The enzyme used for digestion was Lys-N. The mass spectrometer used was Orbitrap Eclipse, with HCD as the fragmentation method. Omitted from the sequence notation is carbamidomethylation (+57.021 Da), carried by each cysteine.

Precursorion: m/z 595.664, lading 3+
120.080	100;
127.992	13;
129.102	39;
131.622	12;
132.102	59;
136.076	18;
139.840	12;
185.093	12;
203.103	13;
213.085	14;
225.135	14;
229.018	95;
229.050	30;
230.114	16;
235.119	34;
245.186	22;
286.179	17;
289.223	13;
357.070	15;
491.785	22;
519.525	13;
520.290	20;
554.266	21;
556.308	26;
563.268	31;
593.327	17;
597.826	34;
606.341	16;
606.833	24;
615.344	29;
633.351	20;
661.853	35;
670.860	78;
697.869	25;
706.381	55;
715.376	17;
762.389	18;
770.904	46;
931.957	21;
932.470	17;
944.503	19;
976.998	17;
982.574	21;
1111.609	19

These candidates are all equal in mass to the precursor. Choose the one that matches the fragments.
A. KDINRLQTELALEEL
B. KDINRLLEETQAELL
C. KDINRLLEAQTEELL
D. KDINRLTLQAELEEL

The answer is KDINRLLEETQAELL, option B. Count the b and y ions that match: 2 for A, 10 for B, 7 for C and 2 for D.

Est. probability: 0.99
Fragment annotation: 670.860 (b11++), 132.102 (y1+), 706.381 (b12++), 770.904 (b13++), 661.853 (b11-H2O++), 597.826 (b10-H2O++), 556.308 (b9++), 697.869 (b12-NH3++), 606.833 (b10++), 245.186 (y2+), 491.785 (b8++), 982.574 (b8+), 1111.609 (b9+), 762.389 (b13-NH3++), 230.114 (internal TQ)